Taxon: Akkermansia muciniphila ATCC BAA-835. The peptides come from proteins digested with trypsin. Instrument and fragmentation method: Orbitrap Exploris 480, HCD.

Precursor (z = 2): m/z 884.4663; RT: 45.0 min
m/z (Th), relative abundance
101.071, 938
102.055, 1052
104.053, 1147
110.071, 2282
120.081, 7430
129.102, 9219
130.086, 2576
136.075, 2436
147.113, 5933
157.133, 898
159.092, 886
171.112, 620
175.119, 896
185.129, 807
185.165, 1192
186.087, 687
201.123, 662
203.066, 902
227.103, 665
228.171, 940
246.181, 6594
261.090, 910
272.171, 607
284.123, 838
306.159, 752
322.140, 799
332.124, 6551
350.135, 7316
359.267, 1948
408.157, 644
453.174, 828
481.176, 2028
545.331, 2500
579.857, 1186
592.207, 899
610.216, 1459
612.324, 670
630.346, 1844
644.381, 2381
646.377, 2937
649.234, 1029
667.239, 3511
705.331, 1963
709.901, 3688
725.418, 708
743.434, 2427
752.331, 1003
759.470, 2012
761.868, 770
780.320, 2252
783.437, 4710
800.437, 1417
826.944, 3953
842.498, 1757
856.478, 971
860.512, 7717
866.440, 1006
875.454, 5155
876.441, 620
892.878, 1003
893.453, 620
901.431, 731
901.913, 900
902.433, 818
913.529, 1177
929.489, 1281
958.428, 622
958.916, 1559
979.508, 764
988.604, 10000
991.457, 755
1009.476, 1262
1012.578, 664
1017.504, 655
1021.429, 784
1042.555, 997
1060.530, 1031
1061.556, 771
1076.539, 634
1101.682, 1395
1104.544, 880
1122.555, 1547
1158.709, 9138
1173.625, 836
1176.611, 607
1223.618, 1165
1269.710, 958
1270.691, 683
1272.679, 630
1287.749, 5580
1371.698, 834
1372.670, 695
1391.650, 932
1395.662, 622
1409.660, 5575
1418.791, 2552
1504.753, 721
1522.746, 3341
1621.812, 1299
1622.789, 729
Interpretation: DSFMEGIKTLTGEIVK [0.99]
Mods: none; Calculated monoisotopic mass: 1766.9124 Da; Precursor error: +3.2 ppm; Matched intensity: 77%; Backbone bonds with an ion: 14 of 15; Neutral mass: 1766.918 Da; Order not shown by the fragments: G12-E13
Ions assigned: 147.113 y_1 | 246.181 y_2 | 359.267 y_3 | 545.331 y_5 | 646.377 y_6 | 759.470 y_7 | 860.512 y_8 | 988.604 y_9 | 1101.682 y_10 | 1158.709 y_11 | 579.857 y_11^2 | 1287.749 y_12 | 644.381 y_12^2 | 1418.791 y_13 | 709.901 y_13^2 | 783.437 y_14^2 | 826.944 y_15^2 | 203.066 b_2 | 350.135 b_3 | 481.176 b_4 | 610.216 b_5 | 667.239 b_6 | 780.320 b_7 | 1009.476 b_9 | 1122.555 b_10 | 1223.618 b_11 | 1409.660 b_13 | 705.331 b_13^2 | 1522.746 b_14 | 761.868 b_14^2 | 1621.812 b_15 | 129.102 y_1-H2O | 130.086 y_1-NH3 | 228.171 y_2-H2O | 842.498 y_8-H2O | 332.124 b_3-H2O | 592.207 b_5-H2O | 649.234 b_6-H2O | 991.457 b_9-H2O | 1104.544 b_10-H2O | 1391.650 b_13-H2O | 1504.753 b_14-H2O | 322.140 a_3 | 752.331 a_7 | 875.454 p-H2O^2 | 171.112 int GI | 261.090 int ME | 408.157 int FME | 102.055 E immonium | 104.053 M immonium | 120.081 F immonium